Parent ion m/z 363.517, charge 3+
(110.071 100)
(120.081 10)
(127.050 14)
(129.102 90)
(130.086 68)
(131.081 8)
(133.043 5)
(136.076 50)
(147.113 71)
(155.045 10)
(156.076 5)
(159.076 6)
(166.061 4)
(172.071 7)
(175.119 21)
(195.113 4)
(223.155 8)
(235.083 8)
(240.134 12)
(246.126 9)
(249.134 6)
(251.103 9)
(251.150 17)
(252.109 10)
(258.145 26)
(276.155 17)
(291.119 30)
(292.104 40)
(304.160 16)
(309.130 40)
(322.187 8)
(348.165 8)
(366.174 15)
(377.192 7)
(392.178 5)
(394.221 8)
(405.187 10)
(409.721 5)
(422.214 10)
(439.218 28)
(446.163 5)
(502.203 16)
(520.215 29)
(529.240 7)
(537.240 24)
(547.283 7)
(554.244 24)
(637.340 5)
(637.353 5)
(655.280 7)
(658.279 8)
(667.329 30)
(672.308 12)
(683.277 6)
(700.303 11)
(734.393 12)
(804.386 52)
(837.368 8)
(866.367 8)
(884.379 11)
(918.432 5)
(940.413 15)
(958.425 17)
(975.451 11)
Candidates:
1. LGNHLDYEK (confidence 99%)
Formula: C48H73N13O16 | Monoisotopic mass: 1087.5298 Da | Share of listed intensity explained: 63% | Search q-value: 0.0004 | Neutral mass: 1087.529 Da
Peak labels:
ion	m/z
imm(H)	110.071
y1-H2O	129.102
y1-NH3	130.086
imm(Y)	136.076
y1	147.113
int(GN)	172.071
int(HL-CO)	223.155
int(HL)	251.150
int(NH)	252.109
y2-H2O	258.145
y2	276.155
int(GNH)	309.130
int(HLD)	366.174
int(LDY)	392.178
a4	394.221
b4-NH3	405.187
b4	422.214
y3	439.218
int(HLDY)	529.240
y4	554.244
y5	667.329
y6	804.386
y7	918.432
y8-NH3	958.425
y8	975.451

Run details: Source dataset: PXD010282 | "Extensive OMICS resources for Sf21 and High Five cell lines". The study's record names Spodoptera frugiperda and Trichoplusia ni. Recorded for this sample: strain: Sf21; material: cells; extract: tryptic peptides, high pH reversed-phase prefractionated; method: MaxQuant Andromeda peak list, HCD FTMS. The digestion used trypsin. Fragment peaks have been charge-reduced to 1+ wherever their charge could be determined.